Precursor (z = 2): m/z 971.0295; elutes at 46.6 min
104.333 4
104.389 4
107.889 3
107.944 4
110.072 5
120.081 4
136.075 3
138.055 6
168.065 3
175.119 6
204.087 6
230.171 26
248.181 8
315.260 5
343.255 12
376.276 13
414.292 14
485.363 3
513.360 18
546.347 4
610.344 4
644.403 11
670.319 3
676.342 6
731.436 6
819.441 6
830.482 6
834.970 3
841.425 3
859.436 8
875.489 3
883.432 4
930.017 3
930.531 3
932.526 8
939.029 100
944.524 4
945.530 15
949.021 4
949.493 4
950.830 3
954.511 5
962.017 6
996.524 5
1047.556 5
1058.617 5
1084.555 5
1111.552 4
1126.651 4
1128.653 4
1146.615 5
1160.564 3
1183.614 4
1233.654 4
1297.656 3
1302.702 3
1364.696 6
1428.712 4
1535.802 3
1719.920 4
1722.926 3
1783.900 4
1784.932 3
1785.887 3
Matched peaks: 376.276 y1+ +K[+229.1629] | 610.344 y3+ +SM[+15.9949] | 883.432 y6+ +GSE | 996.524 y7+ +L | 1111.552 y8+ +D | 1297.656 y10+ +SV | 343.255 b1+ +[+229.1629]-L | 414.292 b2+ +A | 513.360 b3+ +V | 644.403 b4+ +M | 731.436 b5+ +S | 945.530 b7+ +VD | 1058.617 b8+ +L | 546.347 y3-CH4SO+ | 819.441 y6-CH4SO+ | 932.526 y7-CH4SO+ | 1047.556 y8-CH4SO+ | 1146.615 y9-CH4SO+ | 1233.654 y10-CH4SO+ | 1364.696 y11-CH4SO+ | 315.260 a1+ | 485.363 a3+ | 939.029 precursor-CH4SO++ | 962.017 precursor-H2O++ | 230.171 whole tag
First choice: [+229.1629]-LAVMSVDLGSESM[+15.9949]K[+229.1629]
Confidence in the match: 0.99
Alternatives: none found
Formula: C77[13C]8H147N17[15N]2O27S2
Intensity explained: 65%
Backbone bonds with an ion: 10 of 13
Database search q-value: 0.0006
Taxon: Rattus norvegicus
Measured neutral mass: 1940.044 Da
Peptide ends: one end was not made by the enzyme

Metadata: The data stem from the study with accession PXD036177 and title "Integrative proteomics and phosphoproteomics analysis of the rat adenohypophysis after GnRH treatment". The material is from Rattus norvegicus. Adenohypophysis lysed in 8 M urea, reduced, alkylated, trypsin digested, TMT labelled, high-pH reverse-phase fractionated, IMAC phosphopeptide enrichment; EASY-nLC 1200 nanoLC coupled to Q Exactive HF-X, DDA, MaxQuant. enzyme=trypsin. These are HCD spectra.